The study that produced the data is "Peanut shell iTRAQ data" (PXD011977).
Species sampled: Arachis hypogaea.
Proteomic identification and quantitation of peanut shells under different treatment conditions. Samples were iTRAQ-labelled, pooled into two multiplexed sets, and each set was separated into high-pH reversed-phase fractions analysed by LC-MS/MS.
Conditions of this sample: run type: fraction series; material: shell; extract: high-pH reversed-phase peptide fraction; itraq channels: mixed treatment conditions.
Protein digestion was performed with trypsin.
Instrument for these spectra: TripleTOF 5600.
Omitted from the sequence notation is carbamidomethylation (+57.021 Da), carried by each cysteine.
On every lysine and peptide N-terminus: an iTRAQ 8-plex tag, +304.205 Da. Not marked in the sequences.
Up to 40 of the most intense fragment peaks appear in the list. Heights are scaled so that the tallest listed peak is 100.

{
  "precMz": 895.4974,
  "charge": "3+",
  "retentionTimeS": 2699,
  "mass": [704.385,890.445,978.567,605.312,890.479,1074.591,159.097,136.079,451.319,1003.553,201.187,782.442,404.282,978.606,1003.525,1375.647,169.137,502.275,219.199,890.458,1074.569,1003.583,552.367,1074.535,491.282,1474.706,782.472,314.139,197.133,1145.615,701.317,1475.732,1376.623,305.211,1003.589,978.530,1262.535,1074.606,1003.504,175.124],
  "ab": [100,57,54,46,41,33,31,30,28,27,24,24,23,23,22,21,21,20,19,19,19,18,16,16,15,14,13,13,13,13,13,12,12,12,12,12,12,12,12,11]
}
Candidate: ADNVWLAAEGVYLPVTETK, 99%
PTMs: only the fixed ones | Molecular formula: C109[13C]14H194N28[15N]2O36 | Monoisotopic mass: 2683.4682 Da | Precursor error: +0.8 ppm | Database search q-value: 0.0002 | From protein: MIR domain-containing protein (Ahy_A10g048329, A0A445B4X8) | Location: 204-222 | Measured neutral mass: 2683.470 Da | Order not shown by the fragments: A1-D2, E9-L13, P14-V15, T16-E17
Annotation: 451.319: y1, 552.367: y2, 782.442: y4, 978.567: y6, 491.282: b2, 605.312: b3, 704.385: b4, 890.458: b5, 1003.553: b6, 1074.591: b7, 1145.615: b8, 305.211: intact tag